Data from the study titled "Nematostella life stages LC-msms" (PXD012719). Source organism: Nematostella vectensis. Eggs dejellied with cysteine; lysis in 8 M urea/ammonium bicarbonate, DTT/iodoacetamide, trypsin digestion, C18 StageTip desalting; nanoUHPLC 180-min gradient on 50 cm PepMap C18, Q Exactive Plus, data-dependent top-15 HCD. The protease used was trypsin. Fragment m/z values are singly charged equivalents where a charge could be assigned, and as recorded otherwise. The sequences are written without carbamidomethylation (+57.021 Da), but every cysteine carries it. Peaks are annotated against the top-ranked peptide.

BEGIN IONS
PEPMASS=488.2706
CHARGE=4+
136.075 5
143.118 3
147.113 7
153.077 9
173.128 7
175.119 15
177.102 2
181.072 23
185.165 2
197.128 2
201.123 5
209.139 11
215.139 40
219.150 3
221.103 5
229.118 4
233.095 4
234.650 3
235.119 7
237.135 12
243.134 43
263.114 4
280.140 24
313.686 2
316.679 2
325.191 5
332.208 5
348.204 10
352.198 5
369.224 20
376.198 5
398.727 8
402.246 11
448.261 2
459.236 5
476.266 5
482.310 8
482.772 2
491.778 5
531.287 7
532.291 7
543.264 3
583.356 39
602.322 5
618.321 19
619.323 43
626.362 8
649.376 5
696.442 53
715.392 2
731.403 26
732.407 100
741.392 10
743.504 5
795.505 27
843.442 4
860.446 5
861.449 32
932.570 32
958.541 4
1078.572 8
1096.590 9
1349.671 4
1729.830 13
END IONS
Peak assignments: y1 +K (147.113), y4++ +HLA (234.650), y6 +GT (626.362), y6++ (313.686), y7 +D (741.392), b6 (649.376), b6++ (325.191), b7++ +F (398.727), b8++ +V (448.261), b9++ +S (491.778), b10 +N (1096.590), y2-NH3 (201.123), b6-NH3++ (316.679), b9-H2O++ (482.772), b10-H2O (1078.572)
Peptide call: KGLNVHFVSNIDGTHLAK
Confidence in the match: fairly high
Modified residues: none; Precursor mass error: +2.6 ppm; Bonds covered: 9 of 17; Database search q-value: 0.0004; Species: Nematostella vectensis; Measured neutral mass: 1949.053 Da